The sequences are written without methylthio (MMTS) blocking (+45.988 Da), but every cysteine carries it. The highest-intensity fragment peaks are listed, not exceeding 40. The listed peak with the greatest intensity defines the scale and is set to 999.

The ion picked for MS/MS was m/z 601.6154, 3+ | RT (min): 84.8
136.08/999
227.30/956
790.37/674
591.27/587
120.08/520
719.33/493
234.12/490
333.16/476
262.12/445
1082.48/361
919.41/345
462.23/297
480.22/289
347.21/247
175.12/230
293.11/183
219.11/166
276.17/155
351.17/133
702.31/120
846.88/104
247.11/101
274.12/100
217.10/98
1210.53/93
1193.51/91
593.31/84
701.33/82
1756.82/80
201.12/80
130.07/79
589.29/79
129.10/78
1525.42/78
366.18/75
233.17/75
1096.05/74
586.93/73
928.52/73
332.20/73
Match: NFAFIQYEAQEDATR
Chance of being right: 0.99
Other possibilities: nothing close
Chemical formula: C80H115N21O27 | Precursor error: -1.5 ppm | Backbone bonds with an ion: 13 of 14 | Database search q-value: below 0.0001 | Precursor neutral mass: 1801.824 Da
Peak assignments: y(1) 175.12; y(2) 276.17; y(3) 347.21; y(4) 462.23; y(5) 591.27; y(6) 719.33; y(7) 790.37; y(8) 919.41; y(9) 1082.48; y(10) 1210.53; b(2) 262.12; b(3) 333.16; b(4) 480.22; b(5) 593.31; y(6)-H2O 701.33; y(6)-NH3 702.31; y(6)-H2O^2+ 351.17; y(10)-NH3 1193.51; a(2) 234.12; int FA 219.11; int YE 293.11; int AFI 332.20; int FAF 366.18; immonium F 120.08; immonium Y 136.08

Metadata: The material is from Arabidopsis thaliana. The sample: strain: Col-0; material: seedlings, 7-day-old; extract: streptavidin pull-down of biotinylated proteins, on-bead trypsin digest. The peptides result from digestion with trypsin. The fragmentation method was HCD, and the measurements were made on Orbitrap Exploris 480.